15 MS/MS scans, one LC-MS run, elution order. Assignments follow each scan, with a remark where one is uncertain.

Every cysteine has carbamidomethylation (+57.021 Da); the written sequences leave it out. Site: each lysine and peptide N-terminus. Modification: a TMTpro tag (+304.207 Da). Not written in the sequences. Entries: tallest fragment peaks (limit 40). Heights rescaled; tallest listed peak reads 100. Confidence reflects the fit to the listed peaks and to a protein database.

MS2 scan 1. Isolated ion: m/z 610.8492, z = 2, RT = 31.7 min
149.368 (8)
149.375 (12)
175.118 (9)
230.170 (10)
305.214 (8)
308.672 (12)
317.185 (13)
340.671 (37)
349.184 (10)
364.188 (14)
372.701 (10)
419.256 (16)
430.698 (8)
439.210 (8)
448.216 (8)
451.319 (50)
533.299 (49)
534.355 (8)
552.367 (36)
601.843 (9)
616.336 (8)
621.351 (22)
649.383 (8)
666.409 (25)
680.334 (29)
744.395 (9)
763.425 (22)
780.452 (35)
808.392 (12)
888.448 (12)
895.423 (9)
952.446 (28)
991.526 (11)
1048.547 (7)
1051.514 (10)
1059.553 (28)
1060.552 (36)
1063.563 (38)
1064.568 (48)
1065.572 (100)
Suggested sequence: STQPLNTR
Probability: 90%
PTMs: only the fixed ones
Backbone bonds with an ion: 2 of 7
Peak annotations: y1 (175.12) | intact tag (305.21) | parent-H2O²⁺ (601.84) | b3 (621.35)
Probable second peptide in the scan: NNM(ox)QSGVNNTK (3+, m/z 610.99): y1 (451.32) | b2 (533.30) | y2 (552.37) | y3 (666.41) | b3 (680.33) | y4 (780.45) | b4 (808.39) | b5 (895.42) | b6 (952.45) | b7 (1051.51)

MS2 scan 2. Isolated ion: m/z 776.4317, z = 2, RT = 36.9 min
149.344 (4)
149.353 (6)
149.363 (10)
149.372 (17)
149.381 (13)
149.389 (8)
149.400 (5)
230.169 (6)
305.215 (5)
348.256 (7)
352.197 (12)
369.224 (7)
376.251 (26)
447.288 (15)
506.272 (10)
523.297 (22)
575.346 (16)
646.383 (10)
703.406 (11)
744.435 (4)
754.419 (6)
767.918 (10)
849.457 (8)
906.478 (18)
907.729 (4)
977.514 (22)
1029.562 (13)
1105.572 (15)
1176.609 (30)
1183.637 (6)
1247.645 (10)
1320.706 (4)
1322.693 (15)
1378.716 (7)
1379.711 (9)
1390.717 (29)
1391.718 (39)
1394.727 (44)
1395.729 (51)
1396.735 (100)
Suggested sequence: AAQAGPTQPGPPR
Probability: 99%
PTMs: only the fixed ones
Backbone bonds with an ion: 7 of 12
Peak annotations: intact tag (305.22) | a1 (348.26) | y3-NH3 (352.20) | y3 (369.22) | b1 (376.25) | b2 (447.29) | y5-NH3 (506.27) | y5 (523.30) | b3 (575.35) | b4 (646.38) | b5 (703.41) | parent-NH3²⁺ (767.92) | y8 (849.46) | y9 (906.48) | y10 (977.51) | b8 (1029.56) | y11 (1105.57) | y12 (1176.61) | b10 (1183.64)

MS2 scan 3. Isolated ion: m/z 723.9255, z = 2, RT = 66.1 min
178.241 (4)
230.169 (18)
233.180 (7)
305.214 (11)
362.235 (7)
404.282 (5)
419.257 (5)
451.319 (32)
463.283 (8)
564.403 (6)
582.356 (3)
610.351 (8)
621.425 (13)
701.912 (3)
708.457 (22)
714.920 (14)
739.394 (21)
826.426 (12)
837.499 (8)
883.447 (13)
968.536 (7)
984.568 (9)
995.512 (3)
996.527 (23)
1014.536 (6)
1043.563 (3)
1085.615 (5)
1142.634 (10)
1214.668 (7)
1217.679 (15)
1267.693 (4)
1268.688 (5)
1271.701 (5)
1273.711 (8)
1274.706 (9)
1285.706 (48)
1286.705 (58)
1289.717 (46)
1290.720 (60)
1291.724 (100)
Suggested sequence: GTFESGLK
Probability: 99%
PTMs: only the fixed ones
Backbone bonds with an ion: 7 of 7
Peak annotations: intact tag (305.21) | b1 (362.24) | y5²⁺ (419.26) | y1 (451.32) | b2 (463.28) | y2 (564.40) | a3 (582.36) | b3 (610.35) | y3 (621.43) | y4 (708.46) | parent-H2O²⁺ (714.92) | b4 (739.39) | b5 (826.43) | y5 (837.50) | b6 (883.45) | a7 (968.54) | y6 (984.57) | b7 (996.53) | y7 (1085.62)

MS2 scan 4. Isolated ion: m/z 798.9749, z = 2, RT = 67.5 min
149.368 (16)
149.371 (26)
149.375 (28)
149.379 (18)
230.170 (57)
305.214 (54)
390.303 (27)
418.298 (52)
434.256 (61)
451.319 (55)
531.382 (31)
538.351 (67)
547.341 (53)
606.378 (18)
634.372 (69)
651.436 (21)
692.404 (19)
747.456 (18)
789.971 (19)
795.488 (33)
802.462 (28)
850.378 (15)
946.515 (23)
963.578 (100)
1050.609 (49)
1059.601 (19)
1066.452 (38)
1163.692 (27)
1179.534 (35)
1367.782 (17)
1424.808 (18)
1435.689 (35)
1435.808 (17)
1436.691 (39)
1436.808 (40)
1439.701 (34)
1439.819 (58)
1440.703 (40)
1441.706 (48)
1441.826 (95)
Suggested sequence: ELSPAGSISK
Probability: 99%
PTMs: only the fixed ones
Backbone bonds with an ion: 7 of 9
Peak annotations: intact tag (305.21) | b1 (434.26) | y1 (451.32) | y2 (538.35) | b2 (547.34) | a3 (606.38) | b3 (634.37) | y3 (651.44) | parent-H2O²⁺ (789.97) | y5 (795.49) | b5 (802.46) | b7 (946.52) | y7 (963.58) | y8 (1050.61) | b8 (1059.60) | y9 (1163.69)

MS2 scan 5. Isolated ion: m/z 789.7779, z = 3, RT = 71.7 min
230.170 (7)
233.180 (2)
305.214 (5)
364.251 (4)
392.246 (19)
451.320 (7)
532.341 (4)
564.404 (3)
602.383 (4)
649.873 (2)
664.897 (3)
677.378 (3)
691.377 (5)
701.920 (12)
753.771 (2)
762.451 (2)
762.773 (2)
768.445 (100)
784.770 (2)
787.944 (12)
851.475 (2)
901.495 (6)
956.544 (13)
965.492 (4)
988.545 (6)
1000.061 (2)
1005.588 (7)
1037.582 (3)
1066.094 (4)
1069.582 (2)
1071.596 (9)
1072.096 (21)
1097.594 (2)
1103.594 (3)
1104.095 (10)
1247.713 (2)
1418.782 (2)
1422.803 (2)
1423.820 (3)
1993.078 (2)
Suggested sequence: SPLTM(ox)DQIRPNTELK
Probability: 90%
PTMs: oxidation on M5
Backbone bonds with an ion: 6 of 14
Peak annotations: intact tag (305.21) | a1 (364.25) | b1 (392.25) | y1 (451.32) | y2 (564.40) | b3 (602.38) | y9²⁺ (701.92) | parent-CH4SO³⁺ (768.45) | b6-CH4SO (901.50) | y14-CH4SO²⁺ (956.54) | b6 (965.49) | y14²⁺ (988.55) | y6 (1005.59)

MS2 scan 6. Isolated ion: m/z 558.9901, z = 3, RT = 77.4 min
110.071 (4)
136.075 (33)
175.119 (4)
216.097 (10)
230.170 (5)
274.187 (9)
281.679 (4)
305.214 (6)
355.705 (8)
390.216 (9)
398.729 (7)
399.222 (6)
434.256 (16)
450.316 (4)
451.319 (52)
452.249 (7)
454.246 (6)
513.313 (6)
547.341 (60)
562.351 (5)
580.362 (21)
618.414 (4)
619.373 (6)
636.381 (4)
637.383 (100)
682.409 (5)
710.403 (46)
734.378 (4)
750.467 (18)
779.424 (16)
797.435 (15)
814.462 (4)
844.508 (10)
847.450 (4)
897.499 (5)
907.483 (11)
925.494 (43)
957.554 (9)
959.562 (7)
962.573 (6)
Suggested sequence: ELYSQLGEK
Probability: 99%
PTMs: only the fixed ones
Backbone bonds with an ion: 8 of 8
Peak annotations: immonium Y (136.08) | int SQ (216.10) | y2-H2O²⁺ (281.68) | intact tag (305.21) | b1 (434.26) | y1 (451.32) | b2 (547.34) | y2-H2O (562.35) | y2 (580.36) | y3-H2O (619.37) | y3 (637.38) | a3 (682.41) | b3 (710.40) | y4 (750.47) | b4-H2O (779.42) | b4 (797.44) | a5 (897.50) | b5-H2O (907.48) | b5 (925.49)

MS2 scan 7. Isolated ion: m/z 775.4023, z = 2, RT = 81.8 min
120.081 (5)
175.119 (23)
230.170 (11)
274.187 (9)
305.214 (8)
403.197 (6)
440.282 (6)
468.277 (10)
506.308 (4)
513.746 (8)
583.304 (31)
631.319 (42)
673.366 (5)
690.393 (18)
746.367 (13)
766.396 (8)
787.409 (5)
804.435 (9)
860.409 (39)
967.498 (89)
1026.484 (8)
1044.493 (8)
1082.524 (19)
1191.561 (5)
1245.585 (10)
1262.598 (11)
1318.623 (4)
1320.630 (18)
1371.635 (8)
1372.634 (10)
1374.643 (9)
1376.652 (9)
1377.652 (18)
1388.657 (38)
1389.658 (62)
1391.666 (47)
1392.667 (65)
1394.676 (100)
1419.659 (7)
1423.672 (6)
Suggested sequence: YDYNPSFAIR
Probability: 99%
PTMs: only the fixed ones
Backbone bonds with an ion: 8 of 9
Peak annotations: immonium F (120.08) | y1 (175.12) | intact tag (305.21) | int PSFA (403.20) | a1 (440.28) | b1 (468.28) | y4 (506.31) | b2 (583.30) | y6-NH3 (673.37) | y6 (690.39) | b3 (746.37) | parent-H2O²⁺ (766.40) | y7-NH3 (787.41) | y7 (804.44) | b4 (860.41) | y8 (967.50) | b6-H2O (1026.48) | b6 (1044.49) | y9 (1082.52) | b7 (1191.56) | b8 (1262.60)

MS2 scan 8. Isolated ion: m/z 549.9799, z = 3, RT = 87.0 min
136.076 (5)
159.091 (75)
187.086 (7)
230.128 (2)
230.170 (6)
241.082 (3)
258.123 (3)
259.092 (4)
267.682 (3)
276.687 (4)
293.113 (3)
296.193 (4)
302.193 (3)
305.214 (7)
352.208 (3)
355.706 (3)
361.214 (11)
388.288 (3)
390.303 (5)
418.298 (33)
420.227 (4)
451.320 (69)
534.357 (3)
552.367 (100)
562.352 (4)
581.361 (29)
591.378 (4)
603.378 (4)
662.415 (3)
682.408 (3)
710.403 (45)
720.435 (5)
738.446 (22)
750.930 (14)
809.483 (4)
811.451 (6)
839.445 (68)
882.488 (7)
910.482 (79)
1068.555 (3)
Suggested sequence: IYEEAWTK
Probability: 99%
PTMs: only the fixed ones
Backbone bonds with an ion: 7 of 7
Peak annotations: immonium Y (136.08) | immonium W (159.09) | int AW-CO (230.13) | int EE-H2O (241.08) | int AW (258.12) | int EE (259.09) | y2-H2O²⁺ (267.68) | y2²⁺ (276.69) | int YE (293.11) | intact tag (305.21) | y3-NH3²⁺ (361.21) | a1 (390.30) | b1 (418.30) | y1 (451.32) | y2-H2O (534.36) | y2 (552.37) | b2 (581.36) | a3 (682.41) | b3 (710.40) | y3-H2O (720.44) | y3 (738.45) | y4 (809.48) | a4 (811.45) | b4 (839.45) | a5 (882.49) | b5 (910.48)

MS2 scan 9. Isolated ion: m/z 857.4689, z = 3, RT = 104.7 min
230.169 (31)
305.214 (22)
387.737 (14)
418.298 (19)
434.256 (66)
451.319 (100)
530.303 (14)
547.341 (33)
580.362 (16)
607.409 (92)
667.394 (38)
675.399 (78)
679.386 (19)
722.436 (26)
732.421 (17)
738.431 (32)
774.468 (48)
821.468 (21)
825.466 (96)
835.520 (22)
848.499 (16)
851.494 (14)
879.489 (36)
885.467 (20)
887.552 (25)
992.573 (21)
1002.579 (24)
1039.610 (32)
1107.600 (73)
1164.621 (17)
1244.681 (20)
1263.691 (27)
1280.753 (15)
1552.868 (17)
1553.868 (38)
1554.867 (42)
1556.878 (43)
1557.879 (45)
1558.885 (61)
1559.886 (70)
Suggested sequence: ELQVLDGANIQSIM(ox)ASEK
Probability: 99%
PTMs: oxidation on M14
Backbone bonds with an ion: 12 of 17
Peak annotations: intact tag (305.21) | b1 (434.26) | y1 (451.32) | b2 (547.34) | y2 (580.36) | y3 (667.39) | b3 (675.40) | y4 (738.43) | b4 (774.47) | y5-CH4SO (821.47) | y5 (885.47) | b5 (887.55) | b6 (1002.58) | b9 (1244.68)

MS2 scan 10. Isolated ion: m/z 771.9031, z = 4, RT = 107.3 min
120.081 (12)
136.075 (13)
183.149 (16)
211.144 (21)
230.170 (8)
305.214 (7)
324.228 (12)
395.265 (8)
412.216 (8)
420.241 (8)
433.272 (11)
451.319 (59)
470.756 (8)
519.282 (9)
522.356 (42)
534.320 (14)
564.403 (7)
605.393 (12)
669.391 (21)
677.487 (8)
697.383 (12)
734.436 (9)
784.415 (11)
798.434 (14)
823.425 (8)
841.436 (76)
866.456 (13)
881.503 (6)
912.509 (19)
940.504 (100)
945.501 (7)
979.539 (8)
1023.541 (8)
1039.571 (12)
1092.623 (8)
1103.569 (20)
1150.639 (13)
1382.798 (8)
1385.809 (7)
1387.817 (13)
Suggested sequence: QTYSGVPIIAANM(ox)DTVGTFEM(ox)AK
Probability: 99%
PTMs: oxidation on M13 and oxidation on M21
Backbone bonds with an ion: 13 of 22
Peak annotations: immonium F (120.08) | immonium Y (136.08) | int PI-CO (183.15) | int PI (211.14) | intact tag (305.21) | int PII (324.23) | int PIIA (395.27) | b1 (433.27) | y1 (451.32) | y2 (522.36) | b2 (534.32) | y3-CH4SO (605.39) | y3 (669.39) | b3 (697.38) | y4-CH4SO (734.44) | b4 (784.42) | y4 (798.43) | b5-H2O (823.43) | b5 (841.44) | y5-CH4SO (881.50) | a6 (912.51) | b6 (940.50) | y5 (945.50) | y7-CH4SO (1039.57) | y7 (1103.57) | b8 (1150.64)

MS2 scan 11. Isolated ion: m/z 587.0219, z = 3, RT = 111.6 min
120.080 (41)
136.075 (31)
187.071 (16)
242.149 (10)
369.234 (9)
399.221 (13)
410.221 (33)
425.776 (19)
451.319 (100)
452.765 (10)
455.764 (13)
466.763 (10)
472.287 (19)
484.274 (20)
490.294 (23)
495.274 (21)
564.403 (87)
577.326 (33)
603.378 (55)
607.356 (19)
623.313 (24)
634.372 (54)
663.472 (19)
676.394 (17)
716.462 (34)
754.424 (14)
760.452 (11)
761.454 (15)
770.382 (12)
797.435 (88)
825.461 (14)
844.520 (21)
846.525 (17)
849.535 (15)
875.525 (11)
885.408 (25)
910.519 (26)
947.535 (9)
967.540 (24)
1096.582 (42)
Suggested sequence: SLEYLGEVLK
Probability: 99%
PTMs: only the fixed ones
Backbone bonds with an ion: 7 of 9
Peak annotations: immonium Y (136.08) | int GE (187.07) | int LGEV (399.22) | y1 (451.32) | y2 (564.40) | b3 (634.37) | y3 (663.47) | b4 (797.44) | y5 (849.54) | b5 (910.52) | b6 (967.54) | b7 (1096.58)

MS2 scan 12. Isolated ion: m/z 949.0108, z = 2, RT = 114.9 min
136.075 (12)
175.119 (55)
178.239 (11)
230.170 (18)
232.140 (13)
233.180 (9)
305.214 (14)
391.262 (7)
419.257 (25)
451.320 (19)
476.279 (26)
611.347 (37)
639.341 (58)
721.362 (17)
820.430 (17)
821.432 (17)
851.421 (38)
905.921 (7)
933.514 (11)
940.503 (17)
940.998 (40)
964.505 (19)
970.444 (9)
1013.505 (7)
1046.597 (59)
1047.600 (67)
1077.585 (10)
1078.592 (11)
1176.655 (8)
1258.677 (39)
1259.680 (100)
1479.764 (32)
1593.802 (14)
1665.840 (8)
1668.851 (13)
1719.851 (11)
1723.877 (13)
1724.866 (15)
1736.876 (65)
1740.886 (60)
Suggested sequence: NGYPDLIVGAFGVDR
Probability: 99%
PTMs: only the fixed ones
Backbone bonds with an ion: 8 of 14
Peak annotations: immonium Y (136.08) | y1 (175.12) | intact tag (305.21) | a1 (391.26) | b1 (419.26) | b2 (476.28) | a3 (611.35) | b3 (639.34) | y7 (721.36) | y8 (820.43) | y8+i (821.43) | b5 (851.42) | y9 (933.51) | parent-NH3²⁺ (940.50) | b6 (964.51) | y10 (1046.60) | y10+i (1047.60) | b7 (1077.59) | b7+i (1078.59) | b8 (1176.66) | y12 (1258.68)

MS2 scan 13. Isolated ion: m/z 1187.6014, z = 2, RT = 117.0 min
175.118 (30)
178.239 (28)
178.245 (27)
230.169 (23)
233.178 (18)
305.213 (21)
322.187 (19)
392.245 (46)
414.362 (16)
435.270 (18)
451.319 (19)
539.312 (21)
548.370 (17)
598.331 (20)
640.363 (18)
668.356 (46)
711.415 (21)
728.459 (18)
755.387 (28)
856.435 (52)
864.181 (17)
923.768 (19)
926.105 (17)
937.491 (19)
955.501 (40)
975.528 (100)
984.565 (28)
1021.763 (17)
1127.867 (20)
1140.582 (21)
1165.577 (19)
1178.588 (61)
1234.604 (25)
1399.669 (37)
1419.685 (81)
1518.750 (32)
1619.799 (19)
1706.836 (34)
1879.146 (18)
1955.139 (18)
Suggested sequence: SFESTVGQGSDTYIYIFR
Probability: 99%
PTMs: only the fixed ones
Backbone bonds with an ion: 13 of 17
Peak annotations: y1 (175.12) | intact tag (305.21) | y2 (322.19) | b1 (392.25) | y3 (435.27) | b2 (539.31) | y4 (598.33) | a3 (640.36) | b3 (668.36) | y5 (711.42) | b4 (755.39) | b5 (856.44) | b6-H2O (937.49) | b6 (955.50) | y7 (975.53) | b8 (1140.58) | parent-H2O²⁺ (1178.59) | y10 (1234.60) | b11 (1399.67) | y12 (1419.69) | y13 (1518.75) | y14 (1619.80) | y15 (1706.84)

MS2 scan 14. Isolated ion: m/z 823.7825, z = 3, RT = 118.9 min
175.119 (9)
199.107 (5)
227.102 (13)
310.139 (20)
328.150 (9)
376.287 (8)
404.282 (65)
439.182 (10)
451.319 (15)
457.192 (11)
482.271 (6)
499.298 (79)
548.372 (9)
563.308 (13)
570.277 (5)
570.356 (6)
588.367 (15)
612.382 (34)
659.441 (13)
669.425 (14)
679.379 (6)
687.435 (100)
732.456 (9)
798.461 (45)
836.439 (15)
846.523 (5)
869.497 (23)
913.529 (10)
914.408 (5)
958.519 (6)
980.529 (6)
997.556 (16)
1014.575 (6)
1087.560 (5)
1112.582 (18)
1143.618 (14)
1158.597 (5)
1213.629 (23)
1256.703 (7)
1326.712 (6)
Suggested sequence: VPSVPETELTDQAWLPAGVR
Probability: 99%
PTMs: only the fixed ones
Backbone bonds with an ion: 14 of 19
Peak annotations: y1 (175.12) | int PE-CO (199.11) | int PE (227.10) | int PET-H2O (310.14) | int PET (328.15) | a1 (376.29) | b1 (404.28) | int PETE (457.19) | y5-NH3 (482.27) | y5 (499.30) | int PETEL (570.28) | b3-H2O (570.36) | b3 (588.37) | y6 (612.38) | a4 (659.44) | b4-H2O (669.43) | b4 (687.44) | y7 (798.46) | y8 (869.50) | b6 (913.53) | y9-NH3 (980.53) | y9 (997.56) | b7 (1014.58) | y10 (1112.58) | b8 (1143.62) | y11 (1213.63) | b9 (1256.70) | y12 (1326.71)

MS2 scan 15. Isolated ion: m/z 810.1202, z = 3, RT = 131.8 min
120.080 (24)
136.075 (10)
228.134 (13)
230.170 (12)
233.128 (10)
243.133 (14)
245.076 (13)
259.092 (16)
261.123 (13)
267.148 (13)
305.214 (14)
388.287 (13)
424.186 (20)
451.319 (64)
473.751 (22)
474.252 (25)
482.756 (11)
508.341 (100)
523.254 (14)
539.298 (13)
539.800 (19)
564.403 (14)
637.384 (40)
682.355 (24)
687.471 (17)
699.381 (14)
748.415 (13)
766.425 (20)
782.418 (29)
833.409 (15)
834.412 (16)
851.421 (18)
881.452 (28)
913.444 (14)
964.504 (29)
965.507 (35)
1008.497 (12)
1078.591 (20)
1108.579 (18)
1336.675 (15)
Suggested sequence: DTTPDELLSAVM(ox)TAVLK
Probability: 60%
Close rivals: something unlisted 40%
Peak annotations: intact tag (305.21) | y1 (451.32) | y2 (564.40) | b5 (834.41)

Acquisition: Biological source: Homo sapiens. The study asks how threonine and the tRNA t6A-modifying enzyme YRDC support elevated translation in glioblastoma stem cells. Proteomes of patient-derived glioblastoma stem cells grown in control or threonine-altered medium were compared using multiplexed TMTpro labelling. Experimental condition: strain: GSC456; material: glioblastoma stem cells; health: glioblastoma; fraction: 04. Proteins were proteolysed with trypsin. The measurements used Orbitrap Fusion Lumos as the mass spectrometer and HCD for fragmentation.